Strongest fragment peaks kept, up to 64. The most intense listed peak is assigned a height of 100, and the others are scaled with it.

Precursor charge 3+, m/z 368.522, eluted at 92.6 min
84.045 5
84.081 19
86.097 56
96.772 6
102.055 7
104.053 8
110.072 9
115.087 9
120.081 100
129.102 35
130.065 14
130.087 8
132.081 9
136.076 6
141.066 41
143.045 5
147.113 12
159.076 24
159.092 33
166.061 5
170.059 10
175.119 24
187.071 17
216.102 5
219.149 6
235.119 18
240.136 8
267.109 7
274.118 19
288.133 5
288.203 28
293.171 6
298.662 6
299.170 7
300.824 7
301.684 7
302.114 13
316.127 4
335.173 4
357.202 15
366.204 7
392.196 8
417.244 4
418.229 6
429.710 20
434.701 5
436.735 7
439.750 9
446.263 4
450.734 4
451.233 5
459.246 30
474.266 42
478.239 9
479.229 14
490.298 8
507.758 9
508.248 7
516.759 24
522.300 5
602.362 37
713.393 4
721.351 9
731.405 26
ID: ADWEKGEIR
Est. probability: 0.99
Close rivals: n/a
Mods: none
Molecular formula: C48H74N14O16
Share of listed intensity explained: 51%
Cleavages seen: 8 of 8
Order not fixed by the main ion series: none
Peak assignments:
84.045 5 imm. E-H2O
84.081 19 imm. K-NH3
86.097 56 imm. L/I
96.772 6 unknown
102.055 7 imm. E
104.053 8 unknown
110.072 9 unknown
115.087 9 unknown
120.081 100 unknown
129.102 35 unknown
130.065 14 unknown
130.087 8 unknown
132.081 9 unknown
136.076 6 unknown
141.066 41 unknown
143.045 5 unknown
147.113 12 unknown
159.076 24 a2
159.092 33 imm. W
166.061 5 unknown
170.059 10 unknown
175.119 24 y1
187.071 17 b2
216.102 5 unknown
219.149 6 unknown
235.119 18 unknown
240.136 8 unknown
267.109 7 unknown
274.118 19 int DW-CO
288.133 5 int WE-CO
288.203 28 y2
293.171 6 y5-NH3^2
298.662 6 unknown
299.170 7 unknown
300.824 7 unknown
301.684 7 y5^2
302.114 13 int DW
316.127 4 int WE
335.173 4 unknown
357.202 15 y6-H2O^2
366.204 7 y6^2
392.196 8 unknown
417.244 4 y3
418.229 6 unknown
429.710 20 unknown
434.701 5 unknown
436.735 7 unknown
439.750 9 unknown
446.263 4 unknown
450.734 4 y7-NH3^2
451.233 5 unknown
459.246 30 y7^2
474.266 42 y4
478.239 9 unknown
479.229 14 unknown
490.298 8 unknown
507.758 9 y8-H2O^2
508.248 7 y8-NH3^2
516.759 24 y8^2
522.300 5 unknown
602.362 37 y5
713.393 4 y6-H2O
721.351 9 unknown
731.405 26 y6

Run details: Protease used: trypsin. Instrument: Q Exactive; fragmentation: HCD.